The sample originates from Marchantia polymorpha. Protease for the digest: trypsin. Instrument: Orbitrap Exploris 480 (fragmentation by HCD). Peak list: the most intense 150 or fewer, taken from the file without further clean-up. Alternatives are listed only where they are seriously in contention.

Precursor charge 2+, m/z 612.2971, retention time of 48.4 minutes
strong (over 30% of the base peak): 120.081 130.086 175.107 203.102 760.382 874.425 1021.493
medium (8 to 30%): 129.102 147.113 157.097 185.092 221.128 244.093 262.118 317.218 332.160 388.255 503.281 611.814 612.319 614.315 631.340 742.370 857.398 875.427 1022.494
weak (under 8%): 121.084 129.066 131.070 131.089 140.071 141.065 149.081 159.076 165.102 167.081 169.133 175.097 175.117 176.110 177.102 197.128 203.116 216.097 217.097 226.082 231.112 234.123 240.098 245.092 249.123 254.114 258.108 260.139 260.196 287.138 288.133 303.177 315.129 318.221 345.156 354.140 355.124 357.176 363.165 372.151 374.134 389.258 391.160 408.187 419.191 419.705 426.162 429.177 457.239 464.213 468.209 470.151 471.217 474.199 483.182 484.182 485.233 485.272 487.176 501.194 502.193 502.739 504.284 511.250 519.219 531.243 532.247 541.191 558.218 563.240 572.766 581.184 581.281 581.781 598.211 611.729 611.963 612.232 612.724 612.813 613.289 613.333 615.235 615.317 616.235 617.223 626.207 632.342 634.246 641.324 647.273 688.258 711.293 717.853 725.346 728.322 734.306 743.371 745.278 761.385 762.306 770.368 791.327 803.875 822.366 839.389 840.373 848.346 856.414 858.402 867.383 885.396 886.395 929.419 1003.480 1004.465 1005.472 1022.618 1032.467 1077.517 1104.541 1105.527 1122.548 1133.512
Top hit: TTFNEQDAGLK
Probability correct: 99%
Close rivals: n/a
Molecular formula: C52H82N14O20 | Precursor mass error: -2.7 ppm | Intensity explained: 77% | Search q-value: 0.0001 | Observed mass: 1222.580 Da
Peaks accounted for:
y1 147.113
y2 260.196
y3 317.218
y4 388.255
y5 503.281
y6 631.340
y7 760.382
y8 874.425
y9 1021.493
y9 2+ 511.250
y10 1122.548
b2 203.102
b4 464.213
y1-H2O 129.102
y1-NH3 130.086
y5-H2O 485.272
y6-NH3 614.315
y7-H2O 742.370
y8-H2O 856.414
y8-NH3 857.398
y9-H2O 1003.480
y9-NH3 1004.465
y9-NH3 2+ 502.739
b2-H2O 185.092
b3-H2O 332.160
a2 175.107
internal AG 129.066
internal NE-CO 216.097
internal TF-CO 221.128
internal NE-H2O 226.082
internal TF-H2O 231.112
internal FN-CO 234.123
internal NE 244.093
internal TF 249.123
internal FN 262.118
internal QDA 315.129
internal TFN-H2O 345.156
internal NEQ-H2O 354.140
internal DAGL 357.176
internal TFN 363.165
internal NEQ 372.151
internal FNE 391.160
internal NEQD 487.176
internal FNEQ 519.219
imm F 120.081
imm F isotope 121.084
y1-NH3 isotope 131.089
a2 isotope 176.110
y3 isotope 318.221
y4 isotope 389.258
y5 isotope 504.284
y6-NH3 isotope 615.317
y6 isotope 632.342
y7-H2O isotope 743.371
y7 isotope 761.385
y8-NH3 isotope 858.402
y8 isotope 875.427
y9-NH3 isotope 1005.472
y9 isotope 1022.494
Probable second peptide in the scan: QEKPAEPVKPVALNVGGSDGGDGAR, 4+, precursor 612.82. Ions: y1 175.117, b2 258.108, y3 303.177, y6 532.247, y7 647.273, y8 734.306, y9 791.327, y10 848.346